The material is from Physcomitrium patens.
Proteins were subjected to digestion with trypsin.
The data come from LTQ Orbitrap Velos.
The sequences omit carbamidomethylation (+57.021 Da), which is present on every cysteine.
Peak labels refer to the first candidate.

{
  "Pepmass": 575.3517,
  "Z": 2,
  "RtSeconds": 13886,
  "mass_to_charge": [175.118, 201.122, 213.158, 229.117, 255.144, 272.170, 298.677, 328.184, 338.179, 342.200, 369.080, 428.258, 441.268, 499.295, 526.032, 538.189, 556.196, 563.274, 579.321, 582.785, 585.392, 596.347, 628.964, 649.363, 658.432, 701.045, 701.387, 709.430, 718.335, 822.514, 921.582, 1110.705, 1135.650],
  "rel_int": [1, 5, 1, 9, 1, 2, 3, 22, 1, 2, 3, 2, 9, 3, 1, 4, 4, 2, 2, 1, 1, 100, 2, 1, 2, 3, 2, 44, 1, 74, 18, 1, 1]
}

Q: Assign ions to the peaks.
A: 175.118 y1; 272.170 y2; 428.258 y4; 499.295 y5; 596.347 y6; 298.677 y6 2+; 709.430 y7; 822.514 y8; 921.582 y9; 229.117 b2; 328.184 b3; 441.268 b4; 255.144 y2-NH3; 579.321 y6-NH3; 201.122 a2; 213.158 LV internal

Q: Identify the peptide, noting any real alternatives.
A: DLVIIPAGVPR
Assignment confidence: 99%

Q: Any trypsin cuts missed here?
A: Missed cleavages: none.

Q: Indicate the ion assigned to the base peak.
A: Ion y6 is the peak at m/z 596.347: the last 6 residues (PAGVPR), charge 1+.